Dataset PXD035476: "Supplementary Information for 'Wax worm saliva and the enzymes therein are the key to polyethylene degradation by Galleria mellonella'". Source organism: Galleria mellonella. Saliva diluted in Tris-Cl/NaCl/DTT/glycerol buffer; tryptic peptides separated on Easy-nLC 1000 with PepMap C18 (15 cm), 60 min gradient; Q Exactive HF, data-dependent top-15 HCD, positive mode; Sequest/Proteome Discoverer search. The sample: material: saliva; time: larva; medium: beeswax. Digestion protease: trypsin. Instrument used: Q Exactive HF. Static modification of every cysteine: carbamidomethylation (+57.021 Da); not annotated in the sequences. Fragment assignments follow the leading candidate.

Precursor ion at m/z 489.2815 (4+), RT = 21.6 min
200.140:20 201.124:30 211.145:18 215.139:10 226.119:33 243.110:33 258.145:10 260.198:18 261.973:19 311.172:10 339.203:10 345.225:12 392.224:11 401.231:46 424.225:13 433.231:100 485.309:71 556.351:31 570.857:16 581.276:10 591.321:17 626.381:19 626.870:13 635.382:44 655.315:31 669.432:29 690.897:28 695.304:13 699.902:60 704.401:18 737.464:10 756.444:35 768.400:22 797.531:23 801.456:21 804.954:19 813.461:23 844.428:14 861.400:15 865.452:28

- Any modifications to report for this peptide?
  Nope.

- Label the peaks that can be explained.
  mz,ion
260.198,y2 +IK
485.309,y4 +PQ
556.351,y5 +A
669.432,y6 +L
797.531,y7 +K
570.857,y10^2 +TNK
635.382,y11^2 +E
699.902,y12^2 +E
756.444,y13^2 +L
813.461,y14^2 +N
201.124,b2 +TV
258.145,b3 +G
626.381,y11-H2O^2
626.870,y11-NH3^2
690.897,y12-H2O^2
804.954,y14-NH3^2
311.172,b4-H2O
226.119,int(PQ)
243.110,int(GAN)
339.203,int(PQI)

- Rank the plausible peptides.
  1) TVGANLEETNKKLAPQIK - 0.99

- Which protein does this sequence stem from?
  Apolipophorin-3 (P80703), residues 145 to 162 (not unique: other genes encoding it, 1).

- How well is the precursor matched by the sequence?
  +3.8 ppm, based on a calculated m/z of 489.2796.

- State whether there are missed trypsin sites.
  missed=2; after K11 and K12.

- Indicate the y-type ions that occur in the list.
  y2, y4, y5, y6, y7, y10, y11, y12, y13 and y14.